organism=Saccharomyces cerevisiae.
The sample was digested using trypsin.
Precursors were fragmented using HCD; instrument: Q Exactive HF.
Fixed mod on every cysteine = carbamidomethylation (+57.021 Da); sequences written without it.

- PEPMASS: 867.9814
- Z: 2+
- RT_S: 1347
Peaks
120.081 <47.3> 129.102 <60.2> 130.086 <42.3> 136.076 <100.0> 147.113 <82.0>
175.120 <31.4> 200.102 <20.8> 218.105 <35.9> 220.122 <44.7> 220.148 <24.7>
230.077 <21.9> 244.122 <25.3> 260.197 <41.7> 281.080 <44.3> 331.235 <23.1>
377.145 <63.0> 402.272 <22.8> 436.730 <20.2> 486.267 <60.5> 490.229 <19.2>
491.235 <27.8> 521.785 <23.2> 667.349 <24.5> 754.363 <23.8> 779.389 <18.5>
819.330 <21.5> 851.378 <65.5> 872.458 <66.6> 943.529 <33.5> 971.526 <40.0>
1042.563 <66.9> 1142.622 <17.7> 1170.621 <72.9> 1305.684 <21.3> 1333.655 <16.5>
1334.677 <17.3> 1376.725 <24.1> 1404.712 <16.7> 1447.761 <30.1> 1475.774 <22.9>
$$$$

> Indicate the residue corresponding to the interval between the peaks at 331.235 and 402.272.
Subtraction gives 71.037, which matches the residue mass of alanine (A) (71.037).

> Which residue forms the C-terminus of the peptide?
K (lysine).

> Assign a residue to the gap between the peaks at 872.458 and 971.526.
It works out to 99.068, which fits valine (V) (residue mass 99.068).

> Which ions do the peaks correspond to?
147.113 y1 +K, 260.197 y2 +L, 331.235 y3 +A, 402.272 y4 +A, 872.458 b9, 436.730 b9^2+, 971.526 b10 +V, 486.267 b10^2+, 1042.563 b11 +A, 521.785 b11^2+, 1170.621 b12 +Q, 667.349 b13^2+ +Y, 1404.712 b14 +A, 1475.774 b15 +A, 129.102 y1-18, 130.086 y1-17, 943.529 a10, 1142.622 a12, 1376.725 a14, 1447.761 a15, 200.102 internal-AQ, 136.076 Imm-Y

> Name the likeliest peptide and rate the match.
RVTISGSGNVAQYAALK
Reliability: 99%

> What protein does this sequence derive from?
NADP-specific glutamate dehydrogenase 1 (GDH1, P07262), residues 219 to 235; number of other genes with the same peptide: 1.

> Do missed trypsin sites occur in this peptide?
1 found, after R1.

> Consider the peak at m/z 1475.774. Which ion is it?
m/z 1475.774 is due to b15, that is, the first 15 residues (RVTISGSGNVAQYAA), charge 1+.